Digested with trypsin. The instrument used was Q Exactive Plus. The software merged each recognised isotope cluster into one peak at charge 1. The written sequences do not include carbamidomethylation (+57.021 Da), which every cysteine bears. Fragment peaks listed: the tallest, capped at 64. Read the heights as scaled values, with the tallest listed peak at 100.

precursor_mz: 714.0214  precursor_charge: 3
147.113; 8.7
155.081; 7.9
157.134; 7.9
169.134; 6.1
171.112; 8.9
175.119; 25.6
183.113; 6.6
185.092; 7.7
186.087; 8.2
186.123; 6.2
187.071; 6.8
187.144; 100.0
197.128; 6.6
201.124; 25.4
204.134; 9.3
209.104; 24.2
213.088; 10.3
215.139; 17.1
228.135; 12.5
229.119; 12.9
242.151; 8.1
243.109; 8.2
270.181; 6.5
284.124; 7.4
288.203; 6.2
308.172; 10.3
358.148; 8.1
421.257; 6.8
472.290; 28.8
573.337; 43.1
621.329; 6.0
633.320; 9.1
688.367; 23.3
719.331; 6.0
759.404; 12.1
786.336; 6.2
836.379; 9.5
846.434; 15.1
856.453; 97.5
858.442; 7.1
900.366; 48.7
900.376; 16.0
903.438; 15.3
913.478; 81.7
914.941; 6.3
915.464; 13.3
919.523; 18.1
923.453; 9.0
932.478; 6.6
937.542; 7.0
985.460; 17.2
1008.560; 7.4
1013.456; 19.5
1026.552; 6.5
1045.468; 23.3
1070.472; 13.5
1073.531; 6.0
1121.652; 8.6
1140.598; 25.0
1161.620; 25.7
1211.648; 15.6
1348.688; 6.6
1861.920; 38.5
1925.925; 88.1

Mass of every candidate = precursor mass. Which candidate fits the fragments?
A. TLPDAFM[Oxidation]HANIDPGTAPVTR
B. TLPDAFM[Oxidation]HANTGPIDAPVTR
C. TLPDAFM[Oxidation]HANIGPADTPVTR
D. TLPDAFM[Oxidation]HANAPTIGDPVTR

TLPDAFM[Oxidation]HANIGPADTPVTR, option C. Totals of matched b and y ions: 10 for A, 9 for B, 14 for C and 9 for D.

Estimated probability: 0.99
Ions assigned: 175.12 -> y1, 472.29 -> y4, 573.34 -> y5, 688.37 -> y6, 759.40 -> y7, 856.45 -> y8, 913.48 -> y9, 1026.55 -> y10, 1140.60 -> y11, 1211.65 -> y12, 1348.69 -> y13, 914.94 -> y17(2+), 1925.93 -> y18, 215.14 -> b2, 228.14 -> y4-17(2+), 1008.56 -> y10-18, 1861.92 -> y18-64, 197.13 -> b2-18, 187.14 -> a2, 155.08 -> internal GP, 171.11 -> internal IG, 183.11 -> internal VT-18, 185.09 -> internal PD-28, 186.09 -> internal AN, 187.07 -> internal DA, 201.12 -> internal VT, 209.10 -> internal HA, 213.09 -> internal PD, 284.12 -> internal PDA